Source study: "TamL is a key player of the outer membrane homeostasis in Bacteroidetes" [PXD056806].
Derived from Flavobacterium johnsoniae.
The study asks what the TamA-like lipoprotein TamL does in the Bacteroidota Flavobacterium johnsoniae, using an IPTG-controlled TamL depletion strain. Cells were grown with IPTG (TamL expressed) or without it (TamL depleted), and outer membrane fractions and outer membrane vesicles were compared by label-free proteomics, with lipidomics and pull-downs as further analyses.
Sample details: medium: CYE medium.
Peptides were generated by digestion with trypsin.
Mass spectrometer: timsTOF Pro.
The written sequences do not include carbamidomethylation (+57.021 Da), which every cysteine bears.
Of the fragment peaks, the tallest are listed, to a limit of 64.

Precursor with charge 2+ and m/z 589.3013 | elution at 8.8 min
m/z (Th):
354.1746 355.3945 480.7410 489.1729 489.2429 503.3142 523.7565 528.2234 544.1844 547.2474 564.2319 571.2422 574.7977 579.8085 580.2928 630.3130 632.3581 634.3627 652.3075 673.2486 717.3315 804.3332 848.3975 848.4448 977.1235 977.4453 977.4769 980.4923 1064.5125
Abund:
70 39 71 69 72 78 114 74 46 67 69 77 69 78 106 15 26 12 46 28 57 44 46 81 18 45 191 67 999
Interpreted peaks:
- 503.3142: y4
- 632.3581: y5 +E
- 848.4448: y7 +SE
- 977.4769: y8 +E
- 489.2429: y8^2+
- 1064.5125: y9 +S
- 804.3332: b7
- 523.7565: y9-18^2+
- 528.2234: b5-18
- 580.2928: prec-18^2+
Putative peptide: ISESEEEVKK
Posterior probability: 99%
Alternatives: nothing close
Molecular formula: C49H84N12O21; Calculated mass: 1176.5874 Da; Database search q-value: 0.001; From protein: DNA polymerase III subunit alpha (BKM63_07510, A0A1J7CME5); Observed mass: 1176.588 Da; Termini: one end was not made by the enzyme; Stretches of unproven order: S4-E5, V8-K10